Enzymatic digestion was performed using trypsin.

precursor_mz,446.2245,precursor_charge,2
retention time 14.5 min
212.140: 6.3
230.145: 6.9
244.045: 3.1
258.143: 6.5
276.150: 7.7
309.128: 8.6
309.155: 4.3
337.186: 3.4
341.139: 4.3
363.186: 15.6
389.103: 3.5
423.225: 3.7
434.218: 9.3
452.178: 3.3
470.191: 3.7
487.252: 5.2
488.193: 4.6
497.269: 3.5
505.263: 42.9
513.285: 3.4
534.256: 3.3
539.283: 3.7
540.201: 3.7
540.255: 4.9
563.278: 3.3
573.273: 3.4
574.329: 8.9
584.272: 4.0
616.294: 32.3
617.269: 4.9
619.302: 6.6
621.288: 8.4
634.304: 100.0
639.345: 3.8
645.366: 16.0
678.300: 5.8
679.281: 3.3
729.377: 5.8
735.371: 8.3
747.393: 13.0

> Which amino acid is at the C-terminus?
Lysine, K.

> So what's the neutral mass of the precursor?
The neutral mass is 890.434 Da, from (m/z − 1.00728) × 2.

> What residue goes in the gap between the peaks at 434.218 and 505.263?
Subtraction gives 71.045, which matches the residue mass of alanine (A) (71.037).

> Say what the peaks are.
y2 276.150
y3 363.186
y4 434.218
y5 505.263
y6 634.304
y7 747.393
b2 258.143
b6 616.294
y5-H2O 487.252
y6-NH3 617.269
y7-H2O 729.377

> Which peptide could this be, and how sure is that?
1. [Carbamidomethyl]-SLEAASEK, probability 85%
2. other, probability 15%

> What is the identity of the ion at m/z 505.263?
m/z 505.263 = y5; the last 5 residues (AASEK), charge 1+.

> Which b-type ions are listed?
b2 and b6.

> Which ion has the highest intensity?
That's y6 at m/z 634.304, in other words the last 6 residues (EAASEK), charge 1+.

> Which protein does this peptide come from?
Tropomyosin alpha-4 chain (TPM4, P67936), residues 170 to 177.